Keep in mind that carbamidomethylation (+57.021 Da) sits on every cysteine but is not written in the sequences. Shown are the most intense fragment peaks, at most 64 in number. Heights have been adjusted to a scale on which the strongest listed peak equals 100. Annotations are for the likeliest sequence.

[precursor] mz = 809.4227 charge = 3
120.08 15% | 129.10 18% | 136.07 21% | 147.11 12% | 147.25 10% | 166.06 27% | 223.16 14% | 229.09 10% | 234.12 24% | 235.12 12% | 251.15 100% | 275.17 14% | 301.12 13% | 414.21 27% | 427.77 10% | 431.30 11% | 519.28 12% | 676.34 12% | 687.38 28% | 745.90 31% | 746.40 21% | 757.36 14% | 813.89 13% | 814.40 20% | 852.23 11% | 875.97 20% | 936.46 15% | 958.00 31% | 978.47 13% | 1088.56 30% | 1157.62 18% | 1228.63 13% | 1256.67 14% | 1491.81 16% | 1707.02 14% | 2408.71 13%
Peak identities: {"y1 +K": 147.11, "y3 +AG": 275.17, "y7": 687.38, "y11": 1157.62, "y12 +V": 1256.67, "y14 2+ +PH": 745.90, "y16 2+ +PY": 875.97, "y19 2+ +YVY": 1088.56, "b2 +LH": 251.15, "b3 +Y": 414.21, "b5 +VY": 676.34, "b7 +PY": 936.46, "b12 2+": 757.36, "b13 2+ +L": 813.89, "y1-H2O": 129.10, "a2": 223.16, "int PH": 235.12, "int HY": 301.12, "imm. Y": 136.07, "b13 2+ 13C": 814.40}
Call: LHYVYPYPHVDELIPLMAAGK - 0.99
PTMs: none
Monoisotopic mass: 2425.2504 Da
Cleavages seen: 11 of 20
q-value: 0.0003
Observed mass: 2425.246 Da
Order taken from the database: L1-H2, V4-Y5, P6-Y7, P8-H9, D11-E12, P15-A18, A19-G20

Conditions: Proteolysis: trypsin. Recorded with HCD fragmentation (instrument: Orbitrap Exploris 480).